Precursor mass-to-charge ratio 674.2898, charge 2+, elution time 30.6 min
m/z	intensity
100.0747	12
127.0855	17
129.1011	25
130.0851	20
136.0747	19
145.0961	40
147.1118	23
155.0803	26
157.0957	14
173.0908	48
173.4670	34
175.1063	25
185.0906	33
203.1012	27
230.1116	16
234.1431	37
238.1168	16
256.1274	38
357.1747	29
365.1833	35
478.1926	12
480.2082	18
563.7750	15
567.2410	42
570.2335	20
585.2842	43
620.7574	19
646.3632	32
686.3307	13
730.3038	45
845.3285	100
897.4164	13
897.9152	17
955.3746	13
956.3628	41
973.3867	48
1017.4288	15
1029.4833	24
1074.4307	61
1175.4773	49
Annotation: 129.10 = y1-H2O, 130.09 = y1-NH3, 136.07 = immonium Y, 145.10 = a2, 147.11 = y1, 155.08 = b2-H2O, 173.09 = b2, 175.11 = int. TT-CO, 185.09 = int. TT-H2O, 203.10 = int. TT, 230.11 = int. TQ, 234.14 = y2, 256.13 = b3-H2O, 357.17 = b4-H2O, 365.18 = y3, 478.19 = y8-H2O++, 480.21 = y4, 567.24 = y5, 730.30 = y6, 845.33 = y7, 955.37 = y8-H2O, 956.36 = y8-NH3, 973.39 = y8, 1074.43 = y9, 1175.48 = y10
Proposed peptide: ATTTQDYSDMSK
Reliability: almost certain
Alternative assignments: none
PTMs: none | Formula: C54H86N14O24S | Monoisotopic mass: 1346.5660 Da | Mass error: -0.7 ppm | Intensity explained: 74% | Order not shown by the fragments: A1-T2

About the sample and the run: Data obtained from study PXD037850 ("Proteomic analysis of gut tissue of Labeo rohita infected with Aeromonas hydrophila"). The material is from Labeo rohita. The sample: material: intestine tissue; treatment: vehicle (PBS injection); time: 48 hours post infection. Cleavage enzyme: trypsin. Instrument used: Orbitrap Fusion. Fragmentation used: HCD.